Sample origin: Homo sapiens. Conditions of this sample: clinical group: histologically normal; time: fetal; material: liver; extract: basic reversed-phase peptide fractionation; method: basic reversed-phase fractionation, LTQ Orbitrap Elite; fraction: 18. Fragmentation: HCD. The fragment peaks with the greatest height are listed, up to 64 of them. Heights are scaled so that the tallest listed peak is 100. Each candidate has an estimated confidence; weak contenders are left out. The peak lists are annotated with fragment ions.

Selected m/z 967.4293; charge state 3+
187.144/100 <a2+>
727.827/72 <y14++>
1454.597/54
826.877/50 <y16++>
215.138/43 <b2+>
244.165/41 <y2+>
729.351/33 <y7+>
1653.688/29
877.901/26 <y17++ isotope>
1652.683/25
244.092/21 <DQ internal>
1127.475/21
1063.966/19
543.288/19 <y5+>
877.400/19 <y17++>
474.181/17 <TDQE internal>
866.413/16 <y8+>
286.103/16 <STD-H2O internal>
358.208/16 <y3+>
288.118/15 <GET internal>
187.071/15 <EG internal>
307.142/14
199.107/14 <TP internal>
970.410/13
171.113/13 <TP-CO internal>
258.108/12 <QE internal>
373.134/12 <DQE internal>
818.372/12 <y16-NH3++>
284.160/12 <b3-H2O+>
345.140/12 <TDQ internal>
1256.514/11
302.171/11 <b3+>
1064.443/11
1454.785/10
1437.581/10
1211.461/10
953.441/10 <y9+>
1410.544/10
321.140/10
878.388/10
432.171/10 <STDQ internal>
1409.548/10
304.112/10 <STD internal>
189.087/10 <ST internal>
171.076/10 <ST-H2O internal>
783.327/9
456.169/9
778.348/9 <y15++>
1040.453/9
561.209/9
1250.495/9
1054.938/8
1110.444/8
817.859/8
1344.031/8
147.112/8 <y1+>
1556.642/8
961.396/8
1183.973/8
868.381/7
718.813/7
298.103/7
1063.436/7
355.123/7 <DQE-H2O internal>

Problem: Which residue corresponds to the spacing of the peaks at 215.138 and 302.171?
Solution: With a residue mass of 87.032, serine (S) matches the gap of 87.033.

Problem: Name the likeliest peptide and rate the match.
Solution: TLSTDQEGEGETPTPTESSSHGEGQNPK (very strong, 99%)

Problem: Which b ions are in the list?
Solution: b2 and b3.

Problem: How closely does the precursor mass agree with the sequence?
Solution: The error is +2.4 ppm, given a calculated m/z of 967.4270.

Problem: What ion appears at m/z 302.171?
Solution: m/z 302.171: b3+, the first 3 residues (TLS), charge 1+.

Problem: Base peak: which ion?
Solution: The identity of the m/z 187.144 peak is a2+: the first 2 residues (TL), charge 1+, minus CO.